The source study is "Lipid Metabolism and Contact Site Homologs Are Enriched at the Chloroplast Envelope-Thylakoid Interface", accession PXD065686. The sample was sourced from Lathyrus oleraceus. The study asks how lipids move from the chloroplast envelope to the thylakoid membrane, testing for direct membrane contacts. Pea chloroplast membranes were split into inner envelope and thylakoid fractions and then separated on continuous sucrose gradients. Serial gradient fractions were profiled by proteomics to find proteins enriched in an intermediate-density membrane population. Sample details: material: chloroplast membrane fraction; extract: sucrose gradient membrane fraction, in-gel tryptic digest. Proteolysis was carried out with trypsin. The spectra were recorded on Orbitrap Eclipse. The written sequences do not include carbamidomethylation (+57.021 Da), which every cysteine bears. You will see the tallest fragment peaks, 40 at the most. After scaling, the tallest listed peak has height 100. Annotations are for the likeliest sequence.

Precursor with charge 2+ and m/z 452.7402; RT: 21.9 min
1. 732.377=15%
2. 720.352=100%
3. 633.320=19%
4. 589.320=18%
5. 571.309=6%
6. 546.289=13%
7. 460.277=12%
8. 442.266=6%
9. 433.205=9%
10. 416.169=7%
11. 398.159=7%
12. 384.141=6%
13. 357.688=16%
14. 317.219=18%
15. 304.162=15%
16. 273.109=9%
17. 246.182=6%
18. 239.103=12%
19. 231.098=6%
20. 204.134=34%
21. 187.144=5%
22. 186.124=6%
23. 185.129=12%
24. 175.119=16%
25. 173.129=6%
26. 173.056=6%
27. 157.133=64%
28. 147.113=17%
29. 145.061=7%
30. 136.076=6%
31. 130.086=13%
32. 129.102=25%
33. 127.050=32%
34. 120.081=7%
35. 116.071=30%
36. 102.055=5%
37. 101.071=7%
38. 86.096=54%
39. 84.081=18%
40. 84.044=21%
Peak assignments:
720.35 → y6
157.13 → a2
86.10 → imm. L/I
84.04 → imm. E-H2O
633.32 → y5
175.12 → y1
304.16 → y2
546.29 → y4
185.13 → b2
433.21 → y3
102.06 → imm. E
Rank 1: ALSSLEER [firm, 99%]
Theoretical neutral mass: 903.4662 Da
Mass error: -0.3 ppm
Backbone bonds with an ion: 6 of 7
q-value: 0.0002
Order not fixed by the main ion series: A1-L2